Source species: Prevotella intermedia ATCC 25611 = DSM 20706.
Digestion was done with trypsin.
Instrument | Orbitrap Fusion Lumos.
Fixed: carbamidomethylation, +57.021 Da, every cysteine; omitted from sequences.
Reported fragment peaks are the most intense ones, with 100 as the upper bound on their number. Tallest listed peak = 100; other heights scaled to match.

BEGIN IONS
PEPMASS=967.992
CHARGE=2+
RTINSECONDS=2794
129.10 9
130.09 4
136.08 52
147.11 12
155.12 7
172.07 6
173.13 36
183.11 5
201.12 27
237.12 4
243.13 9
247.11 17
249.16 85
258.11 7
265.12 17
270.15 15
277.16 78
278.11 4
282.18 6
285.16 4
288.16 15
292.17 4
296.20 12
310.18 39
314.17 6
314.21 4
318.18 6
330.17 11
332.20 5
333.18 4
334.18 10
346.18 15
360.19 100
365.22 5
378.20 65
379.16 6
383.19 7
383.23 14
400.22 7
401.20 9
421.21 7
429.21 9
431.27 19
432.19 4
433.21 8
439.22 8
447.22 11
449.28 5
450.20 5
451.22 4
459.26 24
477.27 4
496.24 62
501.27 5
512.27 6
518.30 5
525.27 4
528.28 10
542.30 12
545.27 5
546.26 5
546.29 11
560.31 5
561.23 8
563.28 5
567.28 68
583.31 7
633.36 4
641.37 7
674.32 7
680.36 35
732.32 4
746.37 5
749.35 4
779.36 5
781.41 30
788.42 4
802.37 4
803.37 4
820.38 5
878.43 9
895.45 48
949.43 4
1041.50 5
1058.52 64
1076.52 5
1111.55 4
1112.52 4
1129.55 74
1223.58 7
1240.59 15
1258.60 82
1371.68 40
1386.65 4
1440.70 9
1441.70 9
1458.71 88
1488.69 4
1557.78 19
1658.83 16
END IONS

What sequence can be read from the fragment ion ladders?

The precursor sits at m/z 967.992 with charge 2+, so the neutral mass is 1933.969 Da.

Beginning at water plus a proton (19.018), read the y ions from the C-terminus:
y1 147.11: +128.09 = K
y2 310.18: +163.07 = Y
y3 439.22: +129.04 = E
y4 496.24: +57.02 = G
y5 567.28: +71.04 = A
y6 680.36: +113.08 = L/I
y7 781.41: +101.05 = T
y8 895.45: +114.04 = N
y9 1058.52: +163.07 = Y
y10 1129.55: +71.03 = A
y11 1258.60: +129.05 = E
y12 1371.68: +113.08 = L/I
y13 1458.71: +87.03 = S
y14 1557.78: +99.07 = V
y15 1658.83: +101.05 = T
Last y ion to MH+: 276.15 = a gap (could be L/I + Y, in either order)

b ions, from the N-terminus, starting at a proton (1.007):
b2 277.16: +276.15 = a gap (could be L/I + Y, in either order)
b3 378.20: +101.04 = T
b4 477.27: +99.07 = V

Sequence with mass gaps: [276.15 Da]TVSLEAYNTLAGEYK. L = Leu or Ile.

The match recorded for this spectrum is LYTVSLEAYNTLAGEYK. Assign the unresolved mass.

LY accounts for the 276.15 gap (calc. 276.147).
Peptide mass: 1933.967 Da (calculated).

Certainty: high, 99%
Peak labels: 129.10 [y1-H2O], 130.09 [y1-NH3], 136.08 [immonium Y], 147.11 [y1], 173.13 [int TV-CO], 183.11 [int TV-H2O], 201.12 [int TV], 237.12 [int YT-CO], 243.13 [int LE], 247.11 [int YT-H2O], 249.16 [a2], 258.11 [int AGE], 265.12 [int YT], 270.15 [int TVS-H2O], 277.16 [b2], 278.11 [int YN], 288.16 [int TVS], 292.17 [y2-H2O], 310.18 [y2], 314.17 [int LEA], 330.17 [int SLE], 360.19 [b3-H2O], 378.20 [b3], 379.16 [int YNT], 400.22 [int NTLA], 401.20 [int SLEA], 421.21 [y3-H2O], 439.22 [y3], 449.28 [a4], 450.20 [int AYNT], 451.22 [int YTVS], 459.26 [b4-H2O], 477.27 [b4], 496.24 [y4], 546.29 [b5-H2O], 567.28 [y5], 680.36 [y6], 781.41 [y7], 788.42 [b7-H2O], 878.43 [y8-NH3], 895.45 [y8], 1041.50 [y9-NH3], 1058.52 [y9], 1111.55 [y10-H2O], 1112.52 [y10-NH3], 1129.55 [y10], 1240.59 [y11-H2O], 1258.60 [y11], 1371.68 [y12], 1440.70 [y13-H2O], 1441.70 [y13-NH3], 1458.71 [y13], 1557.78 [y14], 1658.83 [y15]